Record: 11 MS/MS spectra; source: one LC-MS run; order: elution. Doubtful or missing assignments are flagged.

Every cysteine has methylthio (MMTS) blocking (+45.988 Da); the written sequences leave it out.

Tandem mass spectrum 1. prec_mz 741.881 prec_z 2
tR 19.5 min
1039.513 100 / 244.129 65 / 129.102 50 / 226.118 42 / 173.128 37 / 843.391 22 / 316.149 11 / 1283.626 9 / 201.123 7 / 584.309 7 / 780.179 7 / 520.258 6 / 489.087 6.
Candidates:
1. TVDKPVGSSHAQEK (fairly confident, 90%)
Elemental formula: C62H103N19O23 | Calculated monoisotopic mass: 1481.7474 Da | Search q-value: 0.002 | Organism: Saccharomyces cerevisiae | Order not fixed by the main ion series: T1-V2, P5-V6, G7-K14
What each peak is:
129.10: y1-H2O
173.13: a2
201.12: b2
244.13: int. DK
316.15: b3
520.26: y10++
584.31: y11++
843.39: y8
1039.51: y10

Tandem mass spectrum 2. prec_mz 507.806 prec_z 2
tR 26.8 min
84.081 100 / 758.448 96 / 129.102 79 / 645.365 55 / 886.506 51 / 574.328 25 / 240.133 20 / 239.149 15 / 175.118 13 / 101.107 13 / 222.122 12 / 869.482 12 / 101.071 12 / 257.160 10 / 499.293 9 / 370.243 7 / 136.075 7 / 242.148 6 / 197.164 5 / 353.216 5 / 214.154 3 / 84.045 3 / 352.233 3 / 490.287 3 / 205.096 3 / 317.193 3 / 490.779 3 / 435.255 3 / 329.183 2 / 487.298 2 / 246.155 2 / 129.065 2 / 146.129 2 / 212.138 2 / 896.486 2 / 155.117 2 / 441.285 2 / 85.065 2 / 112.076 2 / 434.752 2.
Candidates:
1. KNIAATVAAR (fairly confident, 90%)
Elemental formula: C43H79N15O13 | Calculated monoisotopic mass: 1013.5982 Da | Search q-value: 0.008 | Organism: Saccharomyces cerevisiae | Order not fixed by the main ion series: N2-V7
What each peak is:
84.08: immonium K-NH3
101.11: a1
175.12: y1
246.16: y2
317.19: y3
434.75: y9-H2O++
499.29: p-NH3++
869.48: y9-NH3
886.51: y9

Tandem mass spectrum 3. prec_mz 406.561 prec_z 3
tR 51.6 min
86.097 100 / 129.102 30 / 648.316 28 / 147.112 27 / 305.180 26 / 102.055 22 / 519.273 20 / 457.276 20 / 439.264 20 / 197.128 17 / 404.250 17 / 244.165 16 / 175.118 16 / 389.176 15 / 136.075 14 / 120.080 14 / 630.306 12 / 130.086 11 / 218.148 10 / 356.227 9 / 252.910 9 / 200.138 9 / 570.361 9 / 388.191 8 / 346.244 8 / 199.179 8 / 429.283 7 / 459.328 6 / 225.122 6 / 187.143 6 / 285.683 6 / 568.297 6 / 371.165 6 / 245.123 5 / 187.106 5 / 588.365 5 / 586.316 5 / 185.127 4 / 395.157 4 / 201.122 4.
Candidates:
1. KAGVTIEDVSAK (confident, 99%)
Elemental formula: C52H92N14O19 | Calculated monoisotopic mass: 1216.6663 Da | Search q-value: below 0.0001 | Organism: Saccharomyces cerevisiae | Order not fixed by the main ion series: K1-A2, G3-V4
What each peak is:
86.10: immonium L/I
102.06: immonium E
120.08: b3-H2O++
129.10: y1-H2O
130.09: y1-NH3
147.11: y1
187.11: int. VS
200.14: b2
201.12: y2-NH3
218.15: y2
285.68: b6++
305.18: y3
356.23: b4
404.25: y4
429.28: a5
439.26: b5-H2O
457.28: b5
519.27: y5
570.36: b6
630.31: y6-H2O
648.32: y6

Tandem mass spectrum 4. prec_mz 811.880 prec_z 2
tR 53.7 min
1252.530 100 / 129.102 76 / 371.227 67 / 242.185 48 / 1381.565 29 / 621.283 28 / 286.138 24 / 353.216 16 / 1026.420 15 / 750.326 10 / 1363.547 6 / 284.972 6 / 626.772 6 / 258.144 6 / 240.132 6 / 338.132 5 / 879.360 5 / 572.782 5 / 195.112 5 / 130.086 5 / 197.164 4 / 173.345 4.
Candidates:
1. LKEPEFEESSGNEK (fairly confident, 90%)
Elemental formula: C69H107N17O28 | Calculated monoisotopic mass: 1621.7471 Da | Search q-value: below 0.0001 | Organism: Saccharomyces cerevisiae | Order not fixed by the main ion series: L1-K2, P4-E5, S9-K14
What each peak is:
129.10: y1-H2O
130.09: y1-NH3
242.19: b2
258.14: y2-H2O
353.22: b3-H2O
371.23: b3
621.28: y6
626.77: y11++
750.33: y7
879.36: y8
1026.42: y9
1252.53: y11
1363.55: y12-H2O
1381.57: y12

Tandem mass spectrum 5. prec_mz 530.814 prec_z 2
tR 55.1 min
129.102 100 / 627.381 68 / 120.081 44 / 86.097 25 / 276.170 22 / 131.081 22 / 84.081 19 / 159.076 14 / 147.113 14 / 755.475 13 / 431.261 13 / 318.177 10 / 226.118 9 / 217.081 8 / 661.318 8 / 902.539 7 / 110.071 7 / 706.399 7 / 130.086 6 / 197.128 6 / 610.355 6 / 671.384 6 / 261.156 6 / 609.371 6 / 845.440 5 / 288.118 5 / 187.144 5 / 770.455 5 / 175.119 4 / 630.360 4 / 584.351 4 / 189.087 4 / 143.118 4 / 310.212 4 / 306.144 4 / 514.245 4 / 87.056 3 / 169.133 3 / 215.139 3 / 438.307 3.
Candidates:
1. SAFKPVLGNK (fairly confident, 90%)
Elemental formula: C49H81N13O13 | Calculated monoisotopic mass: 1059.6077 Da | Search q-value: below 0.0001 | Organism: Saccharomyces cerevisiae | Order not fixed by the main ion series: S1-A2, P5-V6
What each peak is:
84.08: immonium K-NH3
86.10: immonium L/I
87.06: immonium N
120.08: immonium F
129.10: y1-H2O
130.09: y1-NH3
131.08: a2
147.11: y1
159.08: b2
169.13: int. PV-CO
197.13: int. PV
261.16: y2
276.17: int. FK
306.14: b3
310.21: int. PVL
318.18: y3
431.26: y4
438.31: int. KPVL
610.36: y6-NH3
627.38: y6
630.36: b6
755.48: y7
902.54: y8

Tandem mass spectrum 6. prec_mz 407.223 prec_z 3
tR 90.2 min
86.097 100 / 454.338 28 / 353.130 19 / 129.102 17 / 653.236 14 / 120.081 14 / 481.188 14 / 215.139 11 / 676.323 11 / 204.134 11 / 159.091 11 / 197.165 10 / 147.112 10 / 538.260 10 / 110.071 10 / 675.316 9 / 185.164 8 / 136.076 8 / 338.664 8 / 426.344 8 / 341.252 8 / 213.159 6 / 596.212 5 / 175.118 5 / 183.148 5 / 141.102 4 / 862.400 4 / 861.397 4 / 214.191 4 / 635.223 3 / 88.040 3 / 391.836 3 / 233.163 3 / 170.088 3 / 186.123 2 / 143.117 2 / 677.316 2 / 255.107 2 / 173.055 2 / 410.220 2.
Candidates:
1. KIVILGDGACGK (leaning, 65%)
2. KLVIIGDGACGK (doubtful, 35%)
What each peak is (top candidate):
86.10: immonium L/I
88.04: immonium D
129.10: y1-H2O
147.11: y1
173.06: int. GD
185.16: int. IV-CO
186.12: y2-H2O
204.13: y2
213.16: int. IV
214.19: a2
341.25: b3
353.13: y3
426.34: a4
454.34: b4
481.19: y5
596.21: y6
635.22: y7-H2O
653.24: y7
861.40: y9-H2O

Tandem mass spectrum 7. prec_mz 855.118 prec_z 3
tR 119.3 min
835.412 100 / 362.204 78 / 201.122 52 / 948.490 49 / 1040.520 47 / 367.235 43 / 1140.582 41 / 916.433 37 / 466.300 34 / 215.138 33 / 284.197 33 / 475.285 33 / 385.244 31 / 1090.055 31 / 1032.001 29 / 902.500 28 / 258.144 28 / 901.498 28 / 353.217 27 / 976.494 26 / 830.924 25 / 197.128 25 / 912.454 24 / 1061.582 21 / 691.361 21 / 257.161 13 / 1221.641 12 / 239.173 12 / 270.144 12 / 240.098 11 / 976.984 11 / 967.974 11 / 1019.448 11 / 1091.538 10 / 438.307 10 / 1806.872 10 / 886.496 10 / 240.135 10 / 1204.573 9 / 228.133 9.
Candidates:
1. GILTVQQYADREQLLGSSEISQK (confident, 99%)
Elemental formula: C110H183N31O39 | Calculated monoisotopic mass: 2562.3289 Da | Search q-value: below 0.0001 | Organism: Saccharomyces cerevisiae | Order not fixed by the main ion series: G1-L3, A9-Q13, G16-S17, S18-E19, S21-K23
What each peak is:
197.13: int. LT-H2O
201.12: int. TV
215.14: int. LT
228.13: int. VQ
257.16: y2-H2O
258.14: y2-NH3
284.20: b3
362.20: y3
367.24: b4-H2O
385.24: b4
466.30: b5-H2O
475.29: y4
691.36: y6
830.92: y15++
835.41: y8
912.45: y16++
948.49: y9
967.97: y17-NH3++
976.49: y17++
1032.00: y18-NH3++
1040.52: y18++
1061.58: y10
1090.06: y19++
1140.58: y20++
1806.87: y16-NH3

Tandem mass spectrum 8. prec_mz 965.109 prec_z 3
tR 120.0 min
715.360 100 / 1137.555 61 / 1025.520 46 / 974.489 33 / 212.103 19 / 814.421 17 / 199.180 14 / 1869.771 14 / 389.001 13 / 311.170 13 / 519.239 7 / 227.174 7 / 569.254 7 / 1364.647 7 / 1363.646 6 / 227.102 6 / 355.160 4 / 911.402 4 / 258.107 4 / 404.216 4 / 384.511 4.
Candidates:
1. LLVDDRFDYPEQNCNPNVPVDQEK (fairly confident, 90%)
Elemental formula: C124H189N33O43S2 | Calculated monoisotopic mass: 2892.3058 Da | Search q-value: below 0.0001 | Organism: Saccharomyces cerevisiae | Order not fixed by the main ion series: V3-D8, P10-E11, Q12-N15, P16-N17, P19-V20, Q22-K24
What each peak is:
199.18: a2
212.10: int. NP
227.10: int. PE
227.17: b2
258.11: int. EQ
311.17: int. PNV
355.16: int. PEQ
404.22: y3
519.24: y4
569.25: int. PVDQE
715.36: y6
814.42: y7
974.49: b8
1025.52: y9
1137.56: b9
1363.65: b11
1364.65: b11 13C

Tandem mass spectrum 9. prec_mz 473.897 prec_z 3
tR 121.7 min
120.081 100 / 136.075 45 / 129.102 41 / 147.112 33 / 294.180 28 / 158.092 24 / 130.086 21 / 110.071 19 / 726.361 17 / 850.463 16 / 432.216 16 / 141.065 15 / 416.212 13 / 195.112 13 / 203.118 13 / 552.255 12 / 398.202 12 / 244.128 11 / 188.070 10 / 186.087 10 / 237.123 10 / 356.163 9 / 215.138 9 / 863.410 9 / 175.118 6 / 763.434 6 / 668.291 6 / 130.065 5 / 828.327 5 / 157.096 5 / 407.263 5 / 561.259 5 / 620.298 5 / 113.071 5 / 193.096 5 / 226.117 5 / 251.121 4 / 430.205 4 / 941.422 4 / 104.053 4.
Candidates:
1. NALEEHGCILFK (confident, 99%)
Elemental formula: C62H98N16O18S2 | Calculated monoisotopic mass: 1418.6686 Da | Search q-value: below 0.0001 | Organism: Saccharomyces cerevisiae | Order not fixed by the main ion series: N1-A2, G7-I9
What each peak is:
110.07: immonium H
120.08: immonium F
129.10: y1-H2O
130.09: y1-NH3
147.11: y1
158.09: a2
186.09: b2
294.18: y2
407.26: y3
432.22: y7++
552.26: y9-H2O++
561.26: y9++
726.36: y6
863.41: y7

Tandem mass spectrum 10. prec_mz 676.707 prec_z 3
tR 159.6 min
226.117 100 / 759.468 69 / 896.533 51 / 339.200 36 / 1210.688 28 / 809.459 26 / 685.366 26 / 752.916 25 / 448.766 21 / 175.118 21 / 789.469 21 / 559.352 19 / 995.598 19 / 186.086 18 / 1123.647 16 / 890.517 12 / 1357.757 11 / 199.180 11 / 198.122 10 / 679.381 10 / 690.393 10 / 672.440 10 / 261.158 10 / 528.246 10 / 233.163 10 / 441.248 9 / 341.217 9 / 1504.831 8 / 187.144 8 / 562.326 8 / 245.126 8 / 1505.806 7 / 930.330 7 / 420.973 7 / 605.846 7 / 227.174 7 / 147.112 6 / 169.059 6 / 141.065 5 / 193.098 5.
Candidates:
1. ANPQIFFSGAVHSLSLLAR (confident, 99%)
Elemental formula: C93H146N26O25 | Calculated monoisotopic mass: 2027.0952 Da | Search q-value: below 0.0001 | Organism: Saccharomyces cerevisiae | Order not fixed by the main ion series: A1-N2, P3-Q4, G9-A10, S15-A18
What each peak is:
169.06: b2-NH3
175.12: y1
186.09: b2
198.12: int. PQ-CO
199.18: int. LL-CO
226.12: int. PQ
227.17: int. LL
233.16: int. IF-CO
261.16: int. IF
339.20: int. PQI
448.77: y8++
559.35: y5
562.33: y11++
605.85: y12++
672.44: y6
679.38: y13++
752.92: y14++
759.47: y7
809.46: y15++
896.53: y8
995.60: y9
1123.65: y11
1210.69: y12
1357.76: y13
1504.83: y14

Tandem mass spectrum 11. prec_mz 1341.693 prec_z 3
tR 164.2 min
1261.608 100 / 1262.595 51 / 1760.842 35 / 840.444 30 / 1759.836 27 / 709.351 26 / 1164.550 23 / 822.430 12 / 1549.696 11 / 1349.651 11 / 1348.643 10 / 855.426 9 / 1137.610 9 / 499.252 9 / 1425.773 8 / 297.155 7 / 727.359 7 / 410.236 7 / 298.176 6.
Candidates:
1. ELTSPQALPLSPITSPILNYQPLSNSPPPDFDFDLAK (fairly confident, 90%)
Elemental formula: C185H284N42O58 | Calculated monoisotopic mass: 4022.0565 Da | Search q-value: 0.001 | Organism: Saccharomyces cerevisiae | Order not fixed by the main ion series: E1-A7, P9-S11, P12-Q21, P22-L23, S24-N25, P28-D30, F31-K37
What each peak is:
297.16: int. PQA
298.18: int. PLS
410.24: int. PQAL
499.25: int. PLSNS
709.35: b7-H2O
727.36: b7
822.43: b8-H2O
840.44: b8
855.43: y7
1137.61: b11
1164.55: y10
1261.61: y11
1348.64: y12
1349.65: y12 13C
1549.70: y14
1759.84: y16
1760.84: y16 13C

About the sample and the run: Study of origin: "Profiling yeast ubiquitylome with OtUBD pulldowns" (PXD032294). Taxonomy: Saccharomyces cerevisiae. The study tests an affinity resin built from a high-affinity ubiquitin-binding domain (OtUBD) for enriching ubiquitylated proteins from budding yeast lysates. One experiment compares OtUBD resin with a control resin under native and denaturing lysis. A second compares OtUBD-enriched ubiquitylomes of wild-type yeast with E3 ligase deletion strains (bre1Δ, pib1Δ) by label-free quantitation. The proteins underwent trypsin digestion. The instrument was Q Exactive.